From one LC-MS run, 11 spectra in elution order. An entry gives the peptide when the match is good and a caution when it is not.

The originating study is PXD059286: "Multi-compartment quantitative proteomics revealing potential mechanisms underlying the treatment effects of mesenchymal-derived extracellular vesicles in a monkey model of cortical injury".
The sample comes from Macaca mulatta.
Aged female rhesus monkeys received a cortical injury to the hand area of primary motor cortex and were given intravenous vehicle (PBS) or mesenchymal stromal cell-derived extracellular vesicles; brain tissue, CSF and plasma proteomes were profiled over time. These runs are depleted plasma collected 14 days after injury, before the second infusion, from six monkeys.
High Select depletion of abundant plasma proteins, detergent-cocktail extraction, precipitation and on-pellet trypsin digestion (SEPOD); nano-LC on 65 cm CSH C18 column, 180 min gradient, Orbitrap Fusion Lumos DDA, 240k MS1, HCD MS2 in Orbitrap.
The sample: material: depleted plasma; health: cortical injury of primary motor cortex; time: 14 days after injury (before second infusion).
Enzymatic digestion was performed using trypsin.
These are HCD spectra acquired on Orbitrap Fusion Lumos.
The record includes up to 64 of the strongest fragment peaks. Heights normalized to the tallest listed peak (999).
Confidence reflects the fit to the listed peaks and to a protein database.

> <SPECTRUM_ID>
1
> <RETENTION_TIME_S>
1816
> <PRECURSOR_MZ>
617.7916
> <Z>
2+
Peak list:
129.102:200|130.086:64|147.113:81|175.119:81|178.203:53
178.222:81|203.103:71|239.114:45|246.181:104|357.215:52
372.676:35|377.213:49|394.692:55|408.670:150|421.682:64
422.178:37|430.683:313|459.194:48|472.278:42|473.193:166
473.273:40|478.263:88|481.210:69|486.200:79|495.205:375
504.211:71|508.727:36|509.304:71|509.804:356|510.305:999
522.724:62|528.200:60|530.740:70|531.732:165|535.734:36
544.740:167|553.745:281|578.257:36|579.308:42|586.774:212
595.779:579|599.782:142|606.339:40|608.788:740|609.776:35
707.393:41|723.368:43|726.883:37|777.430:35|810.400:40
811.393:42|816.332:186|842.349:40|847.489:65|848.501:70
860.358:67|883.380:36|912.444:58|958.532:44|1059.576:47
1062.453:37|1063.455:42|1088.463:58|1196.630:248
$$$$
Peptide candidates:
#1 HTLNQIDEVK plus a calcium ion in place of two protons (+37.947 Da), site not determined	90%
Peaks accounted for:
- y1, 147.11
- y2, 246.18
- y4, 528.20
- y7, 883.38
- b2, 239.11
- b6, 707.39
- b7, 860.36
- b7²⁺, 430.68
- b8²⁺, 495.21
- b9, 1088.46
- b9²⁺, 544.74
- y1-H2O, 129.10
- y1-NH3, 130.09
- y3-H2O, 357.22
- b7-H2O, 842.35
- b7-H2O²⁺, 421.68
- b8-H2O²⁺, 486.20
- b9-H2O²⁺, 535.73
- parent-H2O²⁺, 608.79

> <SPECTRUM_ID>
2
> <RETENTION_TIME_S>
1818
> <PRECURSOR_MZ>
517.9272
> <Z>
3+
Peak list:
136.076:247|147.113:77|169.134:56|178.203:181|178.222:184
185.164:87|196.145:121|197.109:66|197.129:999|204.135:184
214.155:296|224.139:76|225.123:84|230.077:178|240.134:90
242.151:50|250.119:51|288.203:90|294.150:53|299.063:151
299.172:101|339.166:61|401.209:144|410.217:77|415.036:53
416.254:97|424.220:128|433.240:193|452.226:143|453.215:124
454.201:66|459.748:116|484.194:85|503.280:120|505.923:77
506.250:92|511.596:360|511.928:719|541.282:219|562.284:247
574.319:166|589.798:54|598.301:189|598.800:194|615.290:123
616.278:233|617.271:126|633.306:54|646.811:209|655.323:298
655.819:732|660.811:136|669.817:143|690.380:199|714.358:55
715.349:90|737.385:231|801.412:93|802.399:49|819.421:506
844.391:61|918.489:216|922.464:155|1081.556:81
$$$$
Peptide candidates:
#1 QIN[+0.9840]NYVEKETQGK	40%
#2 QINN[+0.9840]YVEKETQGK	30%
#3 QINNYVEKETQGK as its M+1 isotope	25%
Peaks accounted for (top candidate):
- y1, 147.11
- y2, 204.14
- y4, 433.24
- y5, 562.28
- y6, 690.38
- y7, 819.42
- y7²⁺, 410.22
- y8, 918.49
- y8²⁺, 459.75
- y9, 1081.56
- y9²⁺, 541.28
- y10²⁺, 598.30
- y11²⁺, 655.82
- b2, 242.15
- y7-H2O, 801.41
- y7-NH3, 802.40
- y7-H2O²⁺, 401.21
- y11-H2O²⁺, 646.81
- b2-H2O, 224.14
- b2-NH3, 225.12
- b3-H2O, 339.17
- b4-H2O, 453.22
- b4-NH3, 454.20
- b5-H2O, 616.28
- b6-H2O, 715.35
- b7-H2O, 844.39
- a2, 214.16
- parent-H2O³⁺, 511.93
- int N[+0.9840]N, 230.08
- imm Y, 136.08
- y10²⁺ M+1, 598.80

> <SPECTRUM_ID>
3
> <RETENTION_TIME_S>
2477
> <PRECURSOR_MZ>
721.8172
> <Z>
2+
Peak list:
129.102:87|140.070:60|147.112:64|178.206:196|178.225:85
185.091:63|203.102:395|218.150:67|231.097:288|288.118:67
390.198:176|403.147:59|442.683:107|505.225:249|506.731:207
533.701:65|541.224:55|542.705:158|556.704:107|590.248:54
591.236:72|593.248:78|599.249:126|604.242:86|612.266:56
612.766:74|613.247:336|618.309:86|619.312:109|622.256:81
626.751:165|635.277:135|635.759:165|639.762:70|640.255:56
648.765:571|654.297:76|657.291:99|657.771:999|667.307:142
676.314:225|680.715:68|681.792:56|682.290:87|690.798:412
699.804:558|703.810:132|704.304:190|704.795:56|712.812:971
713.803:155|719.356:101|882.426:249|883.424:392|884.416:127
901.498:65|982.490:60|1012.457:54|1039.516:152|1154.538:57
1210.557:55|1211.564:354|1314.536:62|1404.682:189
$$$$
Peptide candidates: no peptide assigned

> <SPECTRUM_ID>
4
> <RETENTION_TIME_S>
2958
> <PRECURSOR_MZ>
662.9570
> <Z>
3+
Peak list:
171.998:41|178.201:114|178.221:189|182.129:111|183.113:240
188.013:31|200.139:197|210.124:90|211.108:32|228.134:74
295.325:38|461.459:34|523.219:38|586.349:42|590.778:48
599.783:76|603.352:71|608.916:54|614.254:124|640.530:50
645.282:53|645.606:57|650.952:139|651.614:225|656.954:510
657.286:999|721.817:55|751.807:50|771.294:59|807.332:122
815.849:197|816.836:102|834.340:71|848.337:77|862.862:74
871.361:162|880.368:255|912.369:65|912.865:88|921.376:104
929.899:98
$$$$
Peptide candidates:
#1 QVEGMEDWKQDSQLQK with a calcium ion in place of two protons (+37.947 Da) (unlocalised)	40%
Peaks accounted for:
- y5, 603.35
- y9²⁺, 599.78
- y10²⁺, 657.29
- y11²⁺, 721.82
- y13²⁺, 815.85
- y14²⁺, 880.37
- y15²⁺, 929.90
- b2, 228.13
- y9-H2O²⁺, 590.78
- y13-NH3²⁺, 807.33
- y14-H2O²⁺, 871.36
- y15-NH3²⁺, 921.38
- b2-H2O, 210.12
- b2-NH3, 211.11
- b7-H2O, 771.29
- b14-NH3²⁺, 848.34
- b15-NH3²⁺, 912.37
- a2, 200.14
- parent-H2O³⁺, 656.95
- b15-NH3²⁺ M+1, 912.87

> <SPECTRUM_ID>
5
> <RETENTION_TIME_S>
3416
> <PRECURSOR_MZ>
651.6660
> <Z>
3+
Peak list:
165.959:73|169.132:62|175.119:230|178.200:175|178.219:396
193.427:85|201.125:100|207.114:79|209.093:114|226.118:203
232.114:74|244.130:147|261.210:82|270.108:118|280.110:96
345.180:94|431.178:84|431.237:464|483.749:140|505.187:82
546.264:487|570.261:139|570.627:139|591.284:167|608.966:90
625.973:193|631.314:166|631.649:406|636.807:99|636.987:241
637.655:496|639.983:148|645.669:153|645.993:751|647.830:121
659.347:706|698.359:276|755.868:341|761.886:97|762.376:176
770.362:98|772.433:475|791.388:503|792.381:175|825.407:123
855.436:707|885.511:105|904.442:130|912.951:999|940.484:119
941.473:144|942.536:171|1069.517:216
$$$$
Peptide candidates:
#1 KDKADC[+57.0215]VQTLLLDQQR with a sodium ion in place of a proton (+21.982 Da); the site is not settled	90%
Peaks accounted for:
- y1, 175.12
- y3, 431.24
- y4, 546.26
- y5, 659.35
- y6, 772.43
- y7, 885.51
- y12²⁺, 755.87
- y13²⁺, 791.39
- y14²⁺, 855.44
- y14³⁺, 570.63
- y15²⁺, 912.95
- y15³⁺, 608.97
- b2, 244.13
- b10²⁺, 591.28
- b11²⁺, 647.83
- b13²⁺, 761.89
- y15-NH3²⁺, 904.44
- b2-H2O, 226.12
- parent-H2O³⁺, 645.67
- parent-NH3³⁺, 645.99

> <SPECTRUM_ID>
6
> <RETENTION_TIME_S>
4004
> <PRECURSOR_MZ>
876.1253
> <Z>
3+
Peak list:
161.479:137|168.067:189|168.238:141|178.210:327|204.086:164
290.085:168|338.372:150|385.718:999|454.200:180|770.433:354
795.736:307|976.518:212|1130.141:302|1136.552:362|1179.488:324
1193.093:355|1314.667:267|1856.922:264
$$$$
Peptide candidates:
#1 KLISVDTEHSNIYLQN[+0.9840]GPDRIGR	60%
Peaks accounted for:
- y7, 770.43
- y7²⁺, 385.72
- y20²⁺, 1136.55
- y21²⁺, 1193.09
- y21³⁺, 795.74

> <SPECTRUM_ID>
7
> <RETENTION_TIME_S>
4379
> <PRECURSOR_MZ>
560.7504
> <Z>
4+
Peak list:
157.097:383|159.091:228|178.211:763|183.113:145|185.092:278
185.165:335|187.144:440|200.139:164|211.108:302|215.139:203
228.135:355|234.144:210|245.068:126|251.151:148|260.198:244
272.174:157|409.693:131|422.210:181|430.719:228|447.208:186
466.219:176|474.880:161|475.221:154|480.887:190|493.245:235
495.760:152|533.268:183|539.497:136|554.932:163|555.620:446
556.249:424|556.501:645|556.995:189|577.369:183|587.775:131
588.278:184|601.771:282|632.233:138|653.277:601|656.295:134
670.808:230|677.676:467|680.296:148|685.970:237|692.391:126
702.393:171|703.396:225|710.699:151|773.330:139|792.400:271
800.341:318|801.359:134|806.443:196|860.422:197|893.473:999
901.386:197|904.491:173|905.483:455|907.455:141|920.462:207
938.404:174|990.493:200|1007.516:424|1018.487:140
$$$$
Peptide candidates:
#1 SPVGEQPILNEHTFC[+57.0215]AGMSK + a calcium ion in place of two protons (+37.947 Da) (site open)	40%
Peaks accounted for:
- y2, 234.14
- y4, 422.21
- y5, 493.25
- y6, 653.28
- y7, 800.34
- y8, 901.39
- y13²⁺, 773.33
- y18³⁺, 685.97
- b2, 185.09
- b17²⁺, 938.40
- b9-NH3, 904.49
- a2, 157.10
- parent-H2O⁴⁺, 556.25
- parent-NH3⁴⁺, 556.50

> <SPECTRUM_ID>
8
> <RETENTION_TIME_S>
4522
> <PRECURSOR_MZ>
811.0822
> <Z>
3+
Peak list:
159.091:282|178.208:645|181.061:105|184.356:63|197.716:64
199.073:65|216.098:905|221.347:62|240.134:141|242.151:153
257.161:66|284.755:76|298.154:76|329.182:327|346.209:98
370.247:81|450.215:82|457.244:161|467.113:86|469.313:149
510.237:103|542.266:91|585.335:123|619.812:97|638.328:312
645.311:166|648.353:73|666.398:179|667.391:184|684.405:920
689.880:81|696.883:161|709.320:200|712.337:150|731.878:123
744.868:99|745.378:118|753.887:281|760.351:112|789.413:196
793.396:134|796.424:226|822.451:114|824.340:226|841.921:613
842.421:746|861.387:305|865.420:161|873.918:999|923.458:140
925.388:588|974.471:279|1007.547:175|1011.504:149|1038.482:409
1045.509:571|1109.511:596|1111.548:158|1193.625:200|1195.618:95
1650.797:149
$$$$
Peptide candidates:
#1 SQLQKVPPEWKALTDMQQM[+15.9949]R as its M+1 isotope	85%
#2 SQLQKVPPEWKALTDM[+15.9949]QQMR as its M+1 isotope	10%
The doubt is over which residue is modified.
Peaks accounted for (top candidate):
- y3, 450.22
- y5, 709.32
- y6, 824.34
- y7, 925.39
- y8, 1038.48
- y9, 1109.51
- y11²⁺, 712.34
- y14²⁺, 873.92
- y15²⁺, 923.46
- b2, 216.10
- b3, 329.18
- b4, 457.24
- b5, 585.34
- b6, 684.41
- b9, 1007.55
- b10, 1193.63
- b12²⁺, 696.88
- y5-CH4SO, 645.31
- y7-CH4SO, 861.39
- y8-CH4SO, 974.47
- y9-CH4SO, 1045.51
- y14-CH4SO²⁺, 841.92
- y14-NH3²⁺, 865.42
- b2-NH3, 199.07
- b6-H2O, 666.40
- parent-CH4SO³⁺, 789.41
- int QL, 242.15
- int QK, 257.16
- int LQK, 370.25
- int LQKV, 469.31
- int PPEW, 510.24
- int PPEWK, 638.33
- imm W, 159.09
- y14-CH4SO²⁺ M+1, 842.42

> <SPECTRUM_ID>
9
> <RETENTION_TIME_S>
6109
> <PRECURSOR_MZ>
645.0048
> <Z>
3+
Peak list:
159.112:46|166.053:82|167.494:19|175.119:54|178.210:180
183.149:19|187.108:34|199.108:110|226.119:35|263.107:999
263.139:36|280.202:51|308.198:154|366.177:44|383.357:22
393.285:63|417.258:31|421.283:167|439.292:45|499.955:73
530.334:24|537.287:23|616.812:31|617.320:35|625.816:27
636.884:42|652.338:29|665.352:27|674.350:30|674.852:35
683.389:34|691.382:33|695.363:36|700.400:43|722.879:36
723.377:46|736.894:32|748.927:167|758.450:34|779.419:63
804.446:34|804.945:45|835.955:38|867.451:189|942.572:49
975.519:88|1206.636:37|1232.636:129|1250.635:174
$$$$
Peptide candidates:
#1 DHLHGPPLPQGTPPLLPM[+15.9949]	90%
Peaks accounted for:
- y1, 166.05
- y2, 263.11
- y6, 683.39
- b3, 366.18
- b8, 867.45
- b12, 1250.64
- b12²⁺, 625.82
- b13²⁺, 674.35
- b14²⁺, 722.88
- b15²⁺, 779.42
- b16²⁺, 835.96
- y2-CH4SO, 199.11
- b12-H2O, 1232.64
- b12-H2O²⁺, 616.81
- b13-H2O²⁺, 665.35
- int PQ, 226.12
- int PPL, 308.20
- int PPLL, 421.28
- b13²⁺ M+1, 674.85
- b14²⁺ M+1, 723.38

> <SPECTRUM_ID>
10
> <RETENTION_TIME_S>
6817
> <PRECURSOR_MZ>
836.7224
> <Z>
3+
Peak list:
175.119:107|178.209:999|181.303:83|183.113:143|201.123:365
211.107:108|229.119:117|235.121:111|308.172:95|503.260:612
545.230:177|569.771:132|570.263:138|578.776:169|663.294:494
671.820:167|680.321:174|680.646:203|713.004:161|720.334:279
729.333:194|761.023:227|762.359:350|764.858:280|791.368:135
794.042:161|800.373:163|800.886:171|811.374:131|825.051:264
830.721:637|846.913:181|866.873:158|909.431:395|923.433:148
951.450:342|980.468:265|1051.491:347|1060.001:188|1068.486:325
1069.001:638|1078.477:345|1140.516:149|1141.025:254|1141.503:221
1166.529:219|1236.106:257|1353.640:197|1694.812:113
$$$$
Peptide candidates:
#1 EVGSPHGIILDSVDAAFVC[+57.0215]PGSSR with a calcium ion in place of two protons (+37.947 Da) (unlocalised)	90%
Peaks accounted for:
- y1, 175.12
- y5, 503.26
- y6, 663.29
- y7, 762.36
- y8, 909.43
- y9, 980.47
- y10, 1051.49
- y11, 1166.53
- y18²⁺, 951.45
- y20²⁺, 1068.49
- y22²⁺, 1140.52
- b2, 229.12
- b11²⁺, 578.78
- b13²⁺, 671.82
- b14²⁺, 729.33
- b15²⁺, 764.86
- b16²⁺, 800.37
- b18²⁺, 923.43
- y20-NH3²⁺, 1060.00
- b2-H2O, 211.11
- b11-H2O²⁺, 569.77
- b14-H2O²⁺, 720.33
- b16-H2O²⁺, 791.37
- a2, 201.12
- parent-H2O³⁺, 830.72
- int PH, 235.12
- int HGI, 308.17
- y22²⁺ M+1, 1141.03

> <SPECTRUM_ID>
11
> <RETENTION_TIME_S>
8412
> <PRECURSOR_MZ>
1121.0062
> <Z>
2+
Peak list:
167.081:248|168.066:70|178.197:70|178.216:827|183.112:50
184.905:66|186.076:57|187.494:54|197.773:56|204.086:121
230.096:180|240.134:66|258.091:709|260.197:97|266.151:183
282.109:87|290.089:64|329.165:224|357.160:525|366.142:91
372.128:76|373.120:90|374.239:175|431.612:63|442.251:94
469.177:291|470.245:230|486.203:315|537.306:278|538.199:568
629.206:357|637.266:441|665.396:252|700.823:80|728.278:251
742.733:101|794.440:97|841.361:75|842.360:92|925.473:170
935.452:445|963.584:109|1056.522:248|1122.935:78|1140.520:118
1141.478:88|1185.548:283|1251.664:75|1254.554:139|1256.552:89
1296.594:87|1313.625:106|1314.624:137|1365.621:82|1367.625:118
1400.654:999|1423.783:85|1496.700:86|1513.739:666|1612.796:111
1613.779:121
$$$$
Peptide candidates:
#1 C[+39.9949]LDPC[+57.0215]VISQEMMEKYNIK	70%
Peaks accounted for:
- y2, 260.20
- y3, 374.24
- y4, 537.31
- y5, 665.40
- y6, 794.44
- y7, 925.47
- y8, 1056.52
- y9, 1185.55
- y10, 1313.63
- y11, 1400.65
- y11²⁺, 700.82
- y12, 1513.74
- y13, 1612.80
- y15²⁺, 935.45
- b3, 372.13
- b4, 469.18
- b5, 629.21
- b6, 728.28
- b7, 841.36
- y10-NH3, 1296.59
- y12-NH3, 1496.70
- int PC[+57.0215]-CO, 230.10
- int PC[+57.0215], 258.09
- int PC[+57.0215]V, 357.16
- int DPC[+57.0215], 373.12
- int PC[+57.0215]VI, 470.25
- int LDPC[+57.0215], 486.20
- y10 M+1, 1314.62